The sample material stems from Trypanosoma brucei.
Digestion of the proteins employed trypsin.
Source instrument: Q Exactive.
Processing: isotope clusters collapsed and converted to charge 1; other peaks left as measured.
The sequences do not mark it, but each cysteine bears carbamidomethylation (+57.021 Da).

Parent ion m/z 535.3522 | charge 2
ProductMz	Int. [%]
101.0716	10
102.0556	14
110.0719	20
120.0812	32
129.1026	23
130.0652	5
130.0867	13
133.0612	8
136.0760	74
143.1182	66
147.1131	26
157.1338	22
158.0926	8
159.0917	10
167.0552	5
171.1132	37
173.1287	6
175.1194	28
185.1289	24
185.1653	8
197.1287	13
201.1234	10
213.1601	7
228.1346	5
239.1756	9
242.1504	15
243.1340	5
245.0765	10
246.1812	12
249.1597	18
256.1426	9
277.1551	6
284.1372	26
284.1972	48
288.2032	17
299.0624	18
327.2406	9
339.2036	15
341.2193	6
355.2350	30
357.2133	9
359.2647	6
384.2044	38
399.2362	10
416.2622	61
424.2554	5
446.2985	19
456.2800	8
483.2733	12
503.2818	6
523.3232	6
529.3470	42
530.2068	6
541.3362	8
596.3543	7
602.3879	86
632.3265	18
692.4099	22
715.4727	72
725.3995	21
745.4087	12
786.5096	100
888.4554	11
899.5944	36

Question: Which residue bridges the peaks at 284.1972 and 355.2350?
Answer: Spacing 71.0378 -> alanine (A), residue mass 71.0371.

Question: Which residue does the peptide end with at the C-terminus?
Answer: Lysine [K].

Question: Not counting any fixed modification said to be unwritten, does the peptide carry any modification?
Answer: No.

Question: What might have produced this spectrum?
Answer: GIIALGVSLVK - 99%

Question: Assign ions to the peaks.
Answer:
| m/z | ion |
|---|---|
| 786.5096 | y8 |
| 602.3879 | y6 |
| 715.4727 | y7 |
| 143.1182 | a2 |
| 284.1972 | b3 |
| 171.1132 | b2 |
| 899.5944 | y9 |
| 355.2350 | b4 |
| 147.1131 | y1 |
| 185.1289 | int(IA) |
| 129.1026 | y1-H2O |
| 157.1338 | int(IA-CO) |
| 446.2985 | y4 |
| 242.1504 | int(ALG) |
| 130.0867 | y1-NH3 |
| 246.1812 | y2 |
| 201.1234 | int(SL) |
| 327.2406 | a4 |
| 357.2133 | int(LGVS) |
| 185.1653 | int(LV-CO) |
| 213.1601 | int(LV) |
| 341.2193 | int(ALGV) |
| 173.1287 | int(SL-CO) |
| 359.2647 | y3 |

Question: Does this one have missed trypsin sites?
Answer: No missed sites.

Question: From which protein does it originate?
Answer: Leucine-rich repeat protein (LRRP) (TB927.1.4180, Q4GYG0), residues 470 to 480.

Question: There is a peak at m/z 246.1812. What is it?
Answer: m/z 246.1812 = y2; the last 2 residues (VK), charge 1+.